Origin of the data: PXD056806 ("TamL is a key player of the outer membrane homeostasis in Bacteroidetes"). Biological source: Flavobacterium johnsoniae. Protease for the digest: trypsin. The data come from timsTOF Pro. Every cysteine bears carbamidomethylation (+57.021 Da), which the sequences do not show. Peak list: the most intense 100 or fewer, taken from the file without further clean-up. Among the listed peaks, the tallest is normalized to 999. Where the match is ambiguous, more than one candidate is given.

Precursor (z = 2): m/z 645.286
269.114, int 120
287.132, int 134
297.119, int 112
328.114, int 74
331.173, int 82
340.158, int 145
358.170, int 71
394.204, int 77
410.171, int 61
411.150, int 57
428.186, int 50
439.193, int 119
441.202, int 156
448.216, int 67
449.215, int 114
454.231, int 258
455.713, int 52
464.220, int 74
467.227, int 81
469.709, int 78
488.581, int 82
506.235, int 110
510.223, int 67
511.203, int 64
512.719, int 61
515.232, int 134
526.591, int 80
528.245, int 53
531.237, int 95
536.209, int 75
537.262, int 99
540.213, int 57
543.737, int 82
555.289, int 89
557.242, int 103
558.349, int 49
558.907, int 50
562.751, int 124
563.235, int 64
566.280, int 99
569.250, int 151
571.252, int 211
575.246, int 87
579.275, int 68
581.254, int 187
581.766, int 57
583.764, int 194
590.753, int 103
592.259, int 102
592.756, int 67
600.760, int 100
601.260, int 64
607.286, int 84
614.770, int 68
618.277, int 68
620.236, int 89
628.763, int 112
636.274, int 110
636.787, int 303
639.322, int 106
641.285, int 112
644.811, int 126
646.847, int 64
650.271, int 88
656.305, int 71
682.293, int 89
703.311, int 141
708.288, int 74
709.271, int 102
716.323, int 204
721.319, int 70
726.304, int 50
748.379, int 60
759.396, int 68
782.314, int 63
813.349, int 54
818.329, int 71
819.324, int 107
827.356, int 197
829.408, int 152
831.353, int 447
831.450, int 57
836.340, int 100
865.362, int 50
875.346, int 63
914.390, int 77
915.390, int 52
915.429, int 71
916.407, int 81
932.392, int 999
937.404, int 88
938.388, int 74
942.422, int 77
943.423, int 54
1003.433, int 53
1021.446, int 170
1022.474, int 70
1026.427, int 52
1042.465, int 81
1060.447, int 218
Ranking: {"AGTQTDFDGKYS": "99%"}
Monoisotopic mass: 1288.5572 Da
Explained intensity: 43%
Backbone bonds with an ion: 8 of 11
Protein match: SusC-like TonB-dependent receptor (Fjoh_0403, A5FMY7)
Organism: Flavobacterium johnsoniae
Order not fixed by the main ion series: A1-G2, G9-K10, Y11-S12
Assigned peaks: 932.392: y8+; 831.353: y7+; 454.231: y4+; 1060.447: y9+; 716.323: y6+; 583.764: b11-H2O++; 581.254: y10++; 1021.446: b10+; 441.202: b5-H2O+; 569.250: y5+; 340.158: b4-H2O+; 703.311: b7-H2O+; 287.132: GTQ internal; 269.114: y2+; 636.274: precursor-H2O++; 819.324: b8-NH3+; 600.760: y11-H2O++; 836.340: b8+; 1042.465: y9-H2O+; 914.390: y8-H2O+; 358.170: b4+; 818.329: b8-H2O+; 721.319: b7+; 448.216: FDGK internal; 601.260: y11-H2O++ isotope; 875.346: b9-H2O+; 813.349: y7-H2O+; 1003.433: b10-H2O+; 915.390: y8-H2O+ isotope